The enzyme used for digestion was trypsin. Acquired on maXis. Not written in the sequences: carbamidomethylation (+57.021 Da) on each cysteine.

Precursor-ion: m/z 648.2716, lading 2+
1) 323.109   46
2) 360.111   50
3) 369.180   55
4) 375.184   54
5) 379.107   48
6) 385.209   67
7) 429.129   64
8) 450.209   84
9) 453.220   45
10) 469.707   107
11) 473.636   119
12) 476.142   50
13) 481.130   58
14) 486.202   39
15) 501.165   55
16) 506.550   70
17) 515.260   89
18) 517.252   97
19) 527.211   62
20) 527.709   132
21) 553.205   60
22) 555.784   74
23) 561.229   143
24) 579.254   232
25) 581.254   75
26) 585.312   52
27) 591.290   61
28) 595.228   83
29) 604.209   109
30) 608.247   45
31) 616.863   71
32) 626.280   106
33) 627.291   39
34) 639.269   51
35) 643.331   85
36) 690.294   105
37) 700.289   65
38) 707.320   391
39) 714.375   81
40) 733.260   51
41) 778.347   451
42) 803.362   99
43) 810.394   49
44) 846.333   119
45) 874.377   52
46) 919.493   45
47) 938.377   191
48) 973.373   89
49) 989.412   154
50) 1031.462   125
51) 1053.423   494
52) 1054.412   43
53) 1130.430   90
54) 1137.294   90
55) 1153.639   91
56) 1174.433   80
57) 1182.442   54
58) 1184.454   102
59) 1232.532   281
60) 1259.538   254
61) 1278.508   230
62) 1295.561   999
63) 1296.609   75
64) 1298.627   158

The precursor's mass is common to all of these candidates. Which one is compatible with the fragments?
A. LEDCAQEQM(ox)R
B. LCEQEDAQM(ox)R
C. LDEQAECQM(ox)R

A, that is, LEDCAQEQM(ox)R. Per candidate, the matched b and y ions number 9 for A, 3 for B and 4 for C.

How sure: confident
Assignments: y(3)+ at 450.209, internal-EDCA at 476.142, y(8)++ at 527.211, y(4)+ at 579.254, prec-H2O++ at 639.269, y(5)-NH3+ at 690.294, y(5)+ at 707.320, y(6)+ at 778.347, b(7)+ at 846.333, y(7)-CH4SO+ at 874.377, y(7)+ at 938.377, y(8)-CH4SO+ at 989.412, y(8)+ at 1053.423, y(9)+ at 1182.442